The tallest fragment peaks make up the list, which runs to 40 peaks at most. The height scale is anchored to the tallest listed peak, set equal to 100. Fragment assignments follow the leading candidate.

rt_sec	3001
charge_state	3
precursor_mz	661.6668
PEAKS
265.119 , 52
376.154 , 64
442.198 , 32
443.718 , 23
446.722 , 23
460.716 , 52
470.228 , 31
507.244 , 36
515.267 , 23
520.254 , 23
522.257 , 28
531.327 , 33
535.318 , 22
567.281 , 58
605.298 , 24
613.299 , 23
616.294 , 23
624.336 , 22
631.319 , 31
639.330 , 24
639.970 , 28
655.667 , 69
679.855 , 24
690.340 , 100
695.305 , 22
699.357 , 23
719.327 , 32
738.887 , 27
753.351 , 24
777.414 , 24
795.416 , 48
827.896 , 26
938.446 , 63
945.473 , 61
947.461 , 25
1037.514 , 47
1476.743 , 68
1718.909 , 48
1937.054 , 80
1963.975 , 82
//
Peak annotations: 1476.743 = y13, 738.887 = y13 2+, 795.416 = y14 2+, 1718.909 = y15, 265.119 = b2, 507.244 = b4, 679.855 = y12-NH3 2+, 376.154 = b3-H2O, 719.327 = b6-H2O, 947.461 = b8-NH3, 753.351 = b13-NH3 2+, 655.667 = precursor-H2O 3+
Putative peptide: YTEITEVKDTNLDSLNK
Estimated confidence: tentative
Another precursor seems to contribute: TKETTEFTVNGQDALATR/3 at m/z 661.33, with 531.327 = y5, 938.446 = b8, 945.473 = y9, 1037.514 = b9

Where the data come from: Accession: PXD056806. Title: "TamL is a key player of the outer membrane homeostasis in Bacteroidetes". The sample material stems from Flavobacterium johnsoniae. The sample: medium: CYE medium. Digestion was done with trypsin. The experiment used timsTOF Pro as its mass spectrometer.